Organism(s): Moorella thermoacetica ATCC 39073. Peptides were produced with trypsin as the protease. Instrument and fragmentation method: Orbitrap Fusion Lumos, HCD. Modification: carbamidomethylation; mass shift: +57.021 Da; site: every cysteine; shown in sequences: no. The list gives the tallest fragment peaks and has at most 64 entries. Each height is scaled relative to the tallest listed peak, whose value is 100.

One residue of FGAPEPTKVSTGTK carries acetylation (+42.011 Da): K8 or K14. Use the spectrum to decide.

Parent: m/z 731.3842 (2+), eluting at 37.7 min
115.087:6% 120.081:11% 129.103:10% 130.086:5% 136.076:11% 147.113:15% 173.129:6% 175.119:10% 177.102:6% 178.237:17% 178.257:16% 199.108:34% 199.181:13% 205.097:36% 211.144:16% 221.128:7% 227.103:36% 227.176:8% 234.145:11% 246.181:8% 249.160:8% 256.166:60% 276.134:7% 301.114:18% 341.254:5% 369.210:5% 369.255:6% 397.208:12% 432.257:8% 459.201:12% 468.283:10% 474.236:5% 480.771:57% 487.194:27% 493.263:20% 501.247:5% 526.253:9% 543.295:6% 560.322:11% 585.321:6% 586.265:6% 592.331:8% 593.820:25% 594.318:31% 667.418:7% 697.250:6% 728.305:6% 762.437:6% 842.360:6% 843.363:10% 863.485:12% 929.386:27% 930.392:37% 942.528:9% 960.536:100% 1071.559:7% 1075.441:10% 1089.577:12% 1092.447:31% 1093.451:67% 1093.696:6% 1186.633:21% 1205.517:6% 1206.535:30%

Localized to K8: FGAPEPTK[+42.0106]VSTGTK. A modification at K8 accounts for y1 at 147.113, y5 at 493.263 and y6 at 592.331, whereas one at K14 does not.

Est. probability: 90%
Labelled peaks: y1 (147.113) | y5 (493.263) | y6 (592.331) | y7 (762.437) | y8 (863.485) | y9 (960.536) | y9^2+ (480.771) | y10 (1089.577) | y11 (1186.633) | y11^2+ (593.820) | b2 (205.097) | b3 (276.134) | y1-H2O (129.103) | y1-NH3 (130.086) | y9-H2O (942.528) | y10-H2O (1071.559) | a2 (177.102) | internal PTK[+42.0106]V (468.283) | immonium F (120.081) | y11^2+ 13C (594.318)